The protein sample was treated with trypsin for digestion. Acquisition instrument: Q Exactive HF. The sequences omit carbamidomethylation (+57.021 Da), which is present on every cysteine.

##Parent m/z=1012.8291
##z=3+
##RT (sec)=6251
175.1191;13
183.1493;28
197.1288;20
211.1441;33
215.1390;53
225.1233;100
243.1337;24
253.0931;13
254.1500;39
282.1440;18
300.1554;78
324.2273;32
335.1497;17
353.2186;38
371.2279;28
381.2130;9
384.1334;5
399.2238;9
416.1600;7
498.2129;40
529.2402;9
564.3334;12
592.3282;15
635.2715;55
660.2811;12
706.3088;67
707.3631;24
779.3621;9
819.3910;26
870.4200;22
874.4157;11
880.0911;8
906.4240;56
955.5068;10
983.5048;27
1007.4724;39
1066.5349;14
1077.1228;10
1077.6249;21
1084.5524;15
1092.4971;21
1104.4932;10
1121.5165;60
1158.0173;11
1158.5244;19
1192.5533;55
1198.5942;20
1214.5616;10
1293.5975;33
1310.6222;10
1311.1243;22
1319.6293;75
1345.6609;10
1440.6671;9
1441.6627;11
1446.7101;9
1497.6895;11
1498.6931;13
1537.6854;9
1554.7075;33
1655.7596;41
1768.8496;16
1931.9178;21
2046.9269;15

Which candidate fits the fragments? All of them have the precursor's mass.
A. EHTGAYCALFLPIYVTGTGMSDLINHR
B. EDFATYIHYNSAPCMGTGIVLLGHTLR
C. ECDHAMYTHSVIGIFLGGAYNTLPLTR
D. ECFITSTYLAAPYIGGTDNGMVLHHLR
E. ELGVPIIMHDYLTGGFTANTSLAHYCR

Answer E: ELGVPIIMHDYLTGGFTANTSLAHYCR. Ion matches (b and y): 1 for A, 1 for B, 1 for C, 1 for D and 25 for E.

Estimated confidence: secure, 99%
Marked peaks: 175.1191 y1, 183.1493 internal PI-CO, 197.1288 internal VP, 211.1441 internal PI, 215.1390 a2, 225.1233 b2-H2O, 243.1337 b2, 253.0931 internal HD, 254.1500 internal GVP, 282.1440 b3-H2O, 300.1554 b3, 324.2273 internal PII, 335.1497 y2, 371.2279 a4, 381.2130 b4-H2O, 384.1334 internal MHD, 399.2238 b4, 498.2129 y3, 529.2402 internal HDYL, 592.3282 internal PIIMH, 635.2715 y4, 706.3088 y5, 819.3910 y6, 906.4240 y7, 1007.4724 y8, 1092.4971 y19(2+), 1104.4932 y9-NH3, 1121.5165 y9, 1158.0173 y20(2+), 1158.5244 y20(2+)+i, 1192.5533 y10, 1214.5616 y21(2+), 1293.5975 y11, 1310.6222 y23-H2O(2+), 1311.1243 y23-NH3(2+), 1319.6293 y23(2+), 1440.6671 y12, 1441.6627 y12+i, 1497.6895 y13, 1498.6931 y13+i, 1537.6854 y14-NH3, 1554.7075 y14, 1655.7596 y15, 1768.8496 y16, 1931.9178 y17, 2046.9269 y18